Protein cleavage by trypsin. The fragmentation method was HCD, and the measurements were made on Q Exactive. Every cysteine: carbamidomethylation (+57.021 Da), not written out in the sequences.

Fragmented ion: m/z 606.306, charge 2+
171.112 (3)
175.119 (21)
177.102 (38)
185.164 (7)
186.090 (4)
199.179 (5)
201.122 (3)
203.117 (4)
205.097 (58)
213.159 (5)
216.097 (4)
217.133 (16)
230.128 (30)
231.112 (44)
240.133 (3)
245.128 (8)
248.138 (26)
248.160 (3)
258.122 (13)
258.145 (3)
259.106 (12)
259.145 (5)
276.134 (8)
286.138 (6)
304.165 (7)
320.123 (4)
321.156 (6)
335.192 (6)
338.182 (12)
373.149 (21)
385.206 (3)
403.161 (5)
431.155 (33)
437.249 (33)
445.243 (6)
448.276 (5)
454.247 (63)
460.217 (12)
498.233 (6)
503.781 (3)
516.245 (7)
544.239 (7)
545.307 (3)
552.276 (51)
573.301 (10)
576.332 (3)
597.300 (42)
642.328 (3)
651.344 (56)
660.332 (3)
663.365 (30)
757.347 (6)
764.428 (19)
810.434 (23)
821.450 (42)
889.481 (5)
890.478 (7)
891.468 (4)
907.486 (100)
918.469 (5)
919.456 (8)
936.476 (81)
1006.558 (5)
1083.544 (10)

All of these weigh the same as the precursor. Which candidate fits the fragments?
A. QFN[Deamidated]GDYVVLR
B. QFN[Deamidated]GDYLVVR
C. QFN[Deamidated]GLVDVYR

Select C (QFN[Deamidated]GLVDVYR). Count of matched b and y ions: 6 for A, 6 for B and 11 for C.

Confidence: firm
Ions assigned:
mz,ion
936.476,y8+
651.344,y5+
552.276,y4+
597.300,p-H2O++
821.450,y7+
431.155,b4-NH3+
437.249,y3+
248.138,a2+
373.149,b3-H2O+
175.119,y1+
764.428,y6+
258.122,b2-H2O+
338.182,y2+
259.106,b2-NH3+
1083.544,y9+
276.134,b2+
919.456,y8-NH3+
185.164,int(LV-CO)
544.239,b5-NH3+
757.347,b7-H2O+
321.156,y2-NH3+
286.138,int(N[Deamidated]GL)
918.469,y8-H2O+
213.159,int(LV)
320.123,int(FN[Deamidated]G)
660.332,b6+
171.112,int(GL)
642.328,b6-H2O+
385.206,int(N[Deamidated]GLV)